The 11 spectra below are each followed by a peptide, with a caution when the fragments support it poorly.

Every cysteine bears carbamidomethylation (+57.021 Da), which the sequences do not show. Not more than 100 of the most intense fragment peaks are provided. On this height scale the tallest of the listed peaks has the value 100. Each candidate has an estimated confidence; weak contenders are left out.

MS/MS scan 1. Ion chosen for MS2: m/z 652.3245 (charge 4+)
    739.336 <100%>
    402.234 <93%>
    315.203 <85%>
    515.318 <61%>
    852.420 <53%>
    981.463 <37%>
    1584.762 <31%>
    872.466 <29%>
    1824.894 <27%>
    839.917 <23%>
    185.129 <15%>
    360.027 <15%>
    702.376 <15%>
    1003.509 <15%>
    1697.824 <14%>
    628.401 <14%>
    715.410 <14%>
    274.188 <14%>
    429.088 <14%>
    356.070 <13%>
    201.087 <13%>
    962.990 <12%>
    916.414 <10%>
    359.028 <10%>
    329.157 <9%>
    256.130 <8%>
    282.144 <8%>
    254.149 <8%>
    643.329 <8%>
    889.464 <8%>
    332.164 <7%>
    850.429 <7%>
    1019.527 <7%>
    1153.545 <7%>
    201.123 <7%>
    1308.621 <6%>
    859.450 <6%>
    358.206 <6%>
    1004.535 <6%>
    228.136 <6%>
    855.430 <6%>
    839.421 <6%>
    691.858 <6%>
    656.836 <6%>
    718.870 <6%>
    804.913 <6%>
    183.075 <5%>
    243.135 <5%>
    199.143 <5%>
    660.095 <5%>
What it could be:
1. EAVERGDLEATKQCFDELISPAK [very likely, 90%]
Mods: only the fixed ones | Elemental formula: C111H180N30O40S | Error: -0.2 ppm | Order taken from the database: E1-A2, V3-C14, D16-E17, P21-K23
Explained peaks:
mz,ion
315.203,y3+
402.234,y4+
515.318,y5+
628.401,y6+
872.466,y8+
1019.527,y9+
201.087,b2+
201.123,y2-NH3+
183.075,b2-H2O+
282.144,b3-H2O+
739.336,b7-H2O+
852.420,b8-H2O+
981.463,b9-H2O+
1153.545,b11-H2O+
916.414,b16-H2O++
243.135,int LE
256.130,int SPA
329.157,int RGD
358.206,int TKQ

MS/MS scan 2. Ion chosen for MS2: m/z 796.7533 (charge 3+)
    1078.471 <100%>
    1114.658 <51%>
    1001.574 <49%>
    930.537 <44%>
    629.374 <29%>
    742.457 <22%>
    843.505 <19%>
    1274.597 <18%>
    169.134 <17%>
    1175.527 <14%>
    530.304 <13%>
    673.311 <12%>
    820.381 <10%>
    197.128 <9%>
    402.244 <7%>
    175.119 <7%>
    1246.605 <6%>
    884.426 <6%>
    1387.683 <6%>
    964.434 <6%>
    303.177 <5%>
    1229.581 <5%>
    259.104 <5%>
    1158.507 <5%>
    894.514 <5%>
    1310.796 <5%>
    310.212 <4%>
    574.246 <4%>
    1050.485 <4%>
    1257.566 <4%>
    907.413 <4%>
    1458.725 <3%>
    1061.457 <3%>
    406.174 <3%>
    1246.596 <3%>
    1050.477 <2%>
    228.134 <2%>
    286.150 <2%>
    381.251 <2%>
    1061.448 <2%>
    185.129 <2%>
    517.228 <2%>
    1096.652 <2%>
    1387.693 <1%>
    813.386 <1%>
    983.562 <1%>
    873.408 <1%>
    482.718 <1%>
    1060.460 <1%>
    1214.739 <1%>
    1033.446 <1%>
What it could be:
1. CRQEVFSGNPVLASTIVQVQR [near certain, 99%]
Mods: only the fixed ones | Elemental formula: C102H170N32O32S | Error: +0.0 ppm | Order taken from the database: C1-E4
Explained peaks:
mz,ion
175.119,y1+
303.177,y2+
402.244,y3+
530.304,y4+
629.374,y5+
742.457,y6+
843.505,y7+
930.537,y8+
1001.574,y9+
1114.658,y10+
1310.796,y12+
574.246,b4+
673.311,b5+
820.381,b6+
907.413,b7+
964.434,b8+
482.718,b8++
1078.471,b9+
1175.527,b10+
1274.597,b11+
1387.683,b12+
1458.725,b13+
286.150,y2-NH3+
983.562,y9-H2O+
1096.652,y10-H2O+
1060.460,b9-H2O+
1061.448,b9-NH3+
1158.507,b10-NH3+
1257.566,b11-NH3+
1050.477,a9+
1246.596,a11+
169.134,int PV-CO
185.129,int LA
197.128,int PV
228.134,int VQ
259.104,int SGN
310.212,int PVL
381.251,int PVLA
406.174,int FSGN

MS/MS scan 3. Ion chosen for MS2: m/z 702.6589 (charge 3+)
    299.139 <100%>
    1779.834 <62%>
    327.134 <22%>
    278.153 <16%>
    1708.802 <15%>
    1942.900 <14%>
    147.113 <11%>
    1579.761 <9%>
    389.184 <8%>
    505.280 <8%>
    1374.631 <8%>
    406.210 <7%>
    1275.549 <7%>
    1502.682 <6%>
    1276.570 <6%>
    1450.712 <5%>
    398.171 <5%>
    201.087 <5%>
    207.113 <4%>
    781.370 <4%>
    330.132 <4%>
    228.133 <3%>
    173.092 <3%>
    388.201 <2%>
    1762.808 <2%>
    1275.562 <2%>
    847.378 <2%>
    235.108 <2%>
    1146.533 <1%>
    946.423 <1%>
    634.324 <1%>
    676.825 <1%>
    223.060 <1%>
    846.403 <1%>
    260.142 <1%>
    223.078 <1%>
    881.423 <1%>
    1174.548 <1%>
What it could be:
1. YYAEEVERNNGFEVQMK [near certain, 99%]
Mods: none | Elemental formula: C92H136N24O31S | Error: +1.2 ppm | Order taken from the database: V6-F12
Explained peaks:
mz,ion
147.113,y1+
278.153,y2+
406.210,y3+
505.280,y4+
634.324,y5+
1450.712,y12+
1579.761,y13+
1708.802,y14+
1779.834,y15+
1942.900,y16+
327.134,b2+
398.171,b3+
260.142,y2-H2O+
388.201,y3-H2O+
389.184,y3-NH3+
781.370,y13-H2O++
1762.808,y15-NH3+
881.423,y15-H2O++
299.139,a2+
173.092,int AE-CO
201.087,int AE
207.113,int YA-CO
228.133,int VQ
235.108,int YA
330.132,int AEE

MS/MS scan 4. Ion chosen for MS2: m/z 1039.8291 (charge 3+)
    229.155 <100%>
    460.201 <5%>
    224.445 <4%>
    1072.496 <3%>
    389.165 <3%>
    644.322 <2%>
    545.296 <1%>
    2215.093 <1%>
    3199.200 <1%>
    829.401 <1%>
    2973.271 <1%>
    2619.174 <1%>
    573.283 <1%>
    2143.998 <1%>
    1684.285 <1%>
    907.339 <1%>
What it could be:
1. AMWALANAQDPEKTMQENLAGEMSSAIPI [very likely, 90%]
Mods: none | Elemental formula: C133H213N35O45S3 | Error: +1.2 ppm | Order taken from the database: A1-W3, N7-A8, Q9-D10, P11-I27, P28-I29
Explained peaks:
mz,ion
229.155,y2+
389.165,b3+
460.201,b4+
573.283,b5+
644.322,b6+
829.401,b8+
1072.496,b10+
2143.998,y20-NH3+

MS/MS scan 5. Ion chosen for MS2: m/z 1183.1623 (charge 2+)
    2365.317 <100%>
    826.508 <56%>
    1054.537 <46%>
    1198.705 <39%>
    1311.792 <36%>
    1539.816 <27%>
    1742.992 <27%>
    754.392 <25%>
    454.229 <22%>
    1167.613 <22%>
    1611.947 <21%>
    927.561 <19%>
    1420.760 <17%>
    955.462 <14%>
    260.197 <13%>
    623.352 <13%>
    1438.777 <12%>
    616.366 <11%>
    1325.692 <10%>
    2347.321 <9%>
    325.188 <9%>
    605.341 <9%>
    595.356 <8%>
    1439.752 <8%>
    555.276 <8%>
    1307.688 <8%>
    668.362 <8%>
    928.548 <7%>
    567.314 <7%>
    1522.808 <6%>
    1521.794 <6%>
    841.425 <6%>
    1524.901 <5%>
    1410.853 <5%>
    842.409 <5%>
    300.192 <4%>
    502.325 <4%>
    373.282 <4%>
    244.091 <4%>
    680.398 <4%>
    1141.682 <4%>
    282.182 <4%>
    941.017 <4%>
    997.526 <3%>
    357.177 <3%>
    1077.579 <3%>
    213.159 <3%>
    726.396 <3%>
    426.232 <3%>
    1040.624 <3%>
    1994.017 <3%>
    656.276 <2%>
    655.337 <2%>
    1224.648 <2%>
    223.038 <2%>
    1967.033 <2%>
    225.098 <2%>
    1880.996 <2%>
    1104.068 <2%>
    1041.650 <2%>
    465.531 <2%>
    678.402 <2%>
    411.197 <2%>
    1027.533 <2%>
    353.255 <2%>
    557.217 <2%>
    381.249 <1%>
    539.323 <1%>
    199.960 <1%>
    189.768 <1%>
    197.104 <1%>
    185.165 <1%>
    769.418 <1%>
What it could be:
1. LVSVSHMSNVLGTITPINEIIK [near certain, 99%]
Mods: none | Elemental formula: C105H181N27O32S | Error: +0.6 ppm | Order taken from the database: L1-V2, V4-H6, P16-I17, I21-K22
Explained peaks:
mz,ion
260.197,y2+
373.282,y3+
502.325,y4+
616.366,y5+
826.508,y7+
927.561,y8+
1040.624,y9+
1141.682,y10+
1198.705,y11+
1311.792,y12+
1410.853,y13+
1524.901,y14+
1611.947,y15+
1742.992,y16+
213.159,b2+
300.192,b3+
623.352,b6+
754.392,b7+
841.425,b8+
955.462,b9+
1054.537,b10+
1167.613,b11+
1224.648,b12+
1325.692,b13+
1438.777,b14+
1539.816,b15+
282.182,b3-H2O+
381.249,b4-H2O+
605.341,b6-H2O+
1307.688,b13-H2O+
1420.760,b14-H2O+
1521.794,b15-H2O+
1522.808,b15-NH3+
185.165,a2+
595.356,a6+
726.396,a7+
2365.317,prec+
197.104,int SH-CO
225.098,int SH
244.091,int NE
325.188,int PIN
357.177,int INE
411.197,int SVSH
426.232,int TPIN
454.229,int PINE
567.314,int PINEI
680.398,int PINEII

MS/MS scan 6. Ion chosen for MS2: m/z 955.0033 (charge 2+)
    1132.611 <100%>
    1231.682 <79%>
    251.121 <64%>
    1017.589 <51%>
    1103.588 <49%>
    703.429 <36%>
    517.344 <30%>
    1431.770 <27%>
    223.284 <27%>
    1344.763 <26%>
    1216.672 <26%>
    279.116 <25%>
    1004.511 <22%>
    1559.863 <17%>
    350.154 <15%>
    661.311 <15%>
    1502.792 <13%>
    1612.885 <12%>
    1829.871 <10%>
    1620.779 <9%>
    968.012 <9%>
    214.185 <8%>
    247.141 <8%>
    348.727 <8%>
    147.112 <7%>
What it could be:
1. MFANTLVDNTVWTLRK [near certain, 99%]
Mods: none | Elemental formula: C86H137N23O24S | Error: -0.4 ppm | Order taken from the database: M1-F2, N4-T5, N9-V11, T13-R15
Explained peaks:
mz,ion
147.112,y1+
517.344,y4+
703.429,y5+
1017.589,y8+
1132.611,y9+
1231.682,y10+
1344.763,y11+
1559.863,y13+
279.116,b2+
350.154,b3+
1612.885,y14-H2O+
661.311,b6-NH3+
251.121,a2+

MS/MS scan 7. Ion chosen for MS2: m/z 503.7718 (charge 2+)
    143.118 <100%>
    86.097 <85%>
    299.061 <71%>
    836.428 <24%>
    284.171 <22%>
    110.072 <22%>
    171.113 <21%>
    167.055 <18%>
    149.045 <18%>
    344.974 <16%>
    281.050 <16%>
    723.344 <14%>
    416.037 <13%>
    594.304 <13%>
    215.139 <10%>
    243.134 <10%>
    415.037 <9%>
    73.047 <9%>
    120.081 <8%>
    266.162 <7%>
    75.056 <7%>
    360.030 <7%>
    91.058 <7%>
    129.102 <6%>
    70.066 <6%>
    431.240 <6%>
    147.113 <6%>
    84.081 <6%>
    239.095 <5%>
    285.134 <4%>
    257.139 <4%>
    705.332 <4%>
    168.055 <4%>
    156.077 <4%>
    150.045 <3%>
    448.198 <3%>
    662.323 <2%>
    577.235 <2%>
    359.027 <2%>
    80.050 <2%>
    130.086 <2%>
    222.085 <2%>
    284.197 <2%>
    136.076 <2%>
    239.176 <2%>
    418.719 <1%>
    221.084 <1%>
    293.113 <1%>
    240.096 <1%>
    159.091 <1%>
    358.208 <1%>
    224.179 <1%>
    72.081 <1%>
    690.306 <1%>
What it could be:
1. GILEYFHK [near certain, 99%]
Mods: none | Elemental formula: C49H71N11O12 | Error: +0.7 ppm | Order taken from the database: G1-I2
Explained peaks:
mz,ion
147.113,y1+
284.171,y2+
431.240,y3+
594.304,y4+
723.344,y5+
836.428,y6+
418.719,y6++
171.113,b2+
284.197,b3+
129.102,y1-H2O+
130.086,y1-NH3+
266.162,y2-H2O+
705.332,y5-H2O+
143.118,a2+
215.139,int LE-CO
243.134,int LE
257.139,int FH-CO
285.134,int FH
293.113,int EY
448.198,int YFH
84.081,Imm-K-NH3
86.097,Imm-L/I
110.072,Imm-H
120.081,Imm-F
136.076,Imm-Y

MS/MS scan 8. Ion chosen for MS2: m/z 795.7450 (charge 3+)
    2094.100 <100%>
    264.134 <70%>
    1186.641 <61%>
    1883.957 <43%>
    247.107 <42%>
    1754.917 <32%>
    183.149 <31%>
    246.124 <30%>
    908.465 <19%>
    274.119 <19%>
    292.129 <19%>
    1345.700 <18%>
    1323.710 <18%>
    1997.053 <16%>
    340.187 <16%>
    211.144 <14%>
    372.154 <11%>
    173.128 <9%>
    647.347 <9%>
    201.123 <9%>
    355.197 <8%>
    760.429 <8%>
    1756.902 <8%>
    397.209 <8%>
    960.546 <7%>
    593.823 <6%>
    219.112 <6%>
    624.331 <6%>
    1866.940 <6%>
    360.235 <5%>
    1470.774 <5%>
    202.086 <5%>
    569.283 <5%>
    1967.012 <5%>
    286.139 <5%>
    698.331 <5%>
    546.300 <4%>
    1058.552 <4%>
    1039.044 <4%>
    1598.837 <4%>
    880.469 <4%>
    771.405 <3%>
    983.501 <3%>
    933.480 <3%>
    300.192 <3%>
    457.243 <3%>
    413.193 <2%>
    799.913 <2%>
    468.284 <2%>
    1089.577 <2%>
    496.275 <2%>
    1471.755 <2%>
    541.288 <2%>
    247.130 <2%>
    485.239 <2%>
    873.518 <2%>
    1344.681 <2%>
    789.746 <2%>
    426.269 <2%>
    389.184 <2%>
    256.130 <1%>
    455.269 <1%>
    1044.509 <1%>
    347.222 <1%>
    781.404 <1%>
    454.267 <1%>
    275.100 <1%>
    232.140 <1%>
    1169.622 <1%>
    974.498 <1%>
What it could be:
1. QYPIEGVQFHPESILTGEGRK [near certain, 99%]
Mods: none | Elemental formula: C107H165N29O33 | Error: +0.3 ppm | Order taken from the database: Q1-Y2, G6-V7, G17-E18, G19-K21
Explained peaks:
mz,ion
360.235,y3+
546.300,y5+
647.347,y6+
760.429,y7+
873.518,y8+
960.546,y9+
1089.577,y10+
1186.641,y11+
593.823,y11++
1323.710,y12+
1470.774,y13+
1598.837,y14+
799.913,y14++
1754.917,y16+
1883.957,y17+
1997.053,y18+
2094.100,y19+
292.129,b2+
389.184,b3+
1169.622,y11-NH3+
1866.940,y17-NH3+
933.480,y17-H2O++
1039.044,y19-NH3++
274.119,b2-H2O+
275.100,b2-NH3+
372.154,b3-NH3+
485.239,b4-NH3+
1044.509,b9-H2O+
264.134,a2+
789.746,prec-H2O+++
173.128,int SI-CO
183.149,int PI-CO
201.123,int SI
211.144,int PI
286.139,int EGV
340.187,int PIE
397.209,int PIEG
413.193,int QFH
496.275,int PIEGV
624.331,int PIEGVQ

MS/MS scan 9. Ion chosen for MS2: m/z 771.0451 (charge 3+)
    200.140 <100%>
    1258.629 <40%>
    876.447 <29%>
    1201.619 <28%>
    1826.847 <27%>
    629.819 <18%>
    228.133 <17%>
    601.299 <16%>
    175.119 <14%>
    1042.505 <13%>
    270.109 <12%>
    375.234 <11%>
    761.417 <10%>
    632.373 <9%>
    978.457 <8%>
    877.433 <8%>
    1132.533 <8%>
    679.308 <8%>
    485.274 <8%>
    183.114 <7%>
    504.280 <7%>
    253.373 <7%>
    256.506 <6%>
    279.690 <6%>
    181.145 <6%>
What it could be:
1. NIKEGSGYGFGPDIDEKEVTR [near certain, 99%]
Mods: none | Elemental formula: C100H155N27O36 | Error: +0.3 ppm | Order taken from the database: N1-I2, G5-F10, P12-I14, V19-T20
Explained peaks:
mz,ion
175.119,y1+
375.234,y3+
504.280,y4+
632.373,y5+
761.417,y6+
876.447,y7+
1201.619,y10+
601.299,y10++
1258.629,y11+
629.819,y11++
1826.847,y17+
978.457,y18++
1042.505,y19++
228.133,b2+
485.274,b4+
200.140,a2+
270.109,int GPD

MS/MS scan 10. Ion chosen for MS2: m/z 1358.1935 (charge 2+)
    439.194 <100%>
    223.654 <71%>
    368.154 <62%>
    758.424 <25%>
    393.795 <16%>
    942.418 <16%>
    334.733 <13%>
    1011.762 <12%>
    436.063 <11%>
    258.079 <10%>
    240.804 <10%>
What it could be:
1. (pyro)-QANAAFENIQAEFLEAVKPAIAMQK [toss-up, 60%]
Explained peaks:
mz,ion
758.424,y7+
368.154,b4+
439.194,b5+
942.418,b9+

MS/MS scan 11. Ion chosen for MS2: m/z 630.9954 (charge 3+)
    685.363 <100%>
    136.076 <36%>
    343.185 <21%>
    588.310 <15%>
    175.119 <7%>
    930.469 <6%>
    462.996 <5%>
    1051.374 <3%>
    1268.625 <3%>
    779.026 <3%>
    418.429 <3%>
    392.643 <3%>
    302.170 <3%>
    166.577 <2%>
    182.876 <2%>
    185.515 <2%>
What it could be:
1. VGINNFLDGYLPAENVR [very likely, 90%]
Mods: none | Elemental formula: C85H131N23O26 | Error: +0.4 ppm | Order taken from the database: V1-G9, Y10-L11, A13-V16
Explained peaks:
mz,ion
175.119,y1+
588.310,y5+
685.363,y6+
343.185,y6++
930.469,b9+
136.076,Imm-Y

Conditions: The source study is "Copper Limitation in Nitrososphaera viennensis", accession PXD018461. Species sampled: Nitrososphaera viennensis EN76. The protease used was trypsin. The spectra were recorded on Q Exactive Plus. Fragment peaks have been charge-reduced to 1+ wherever their charge could be determined.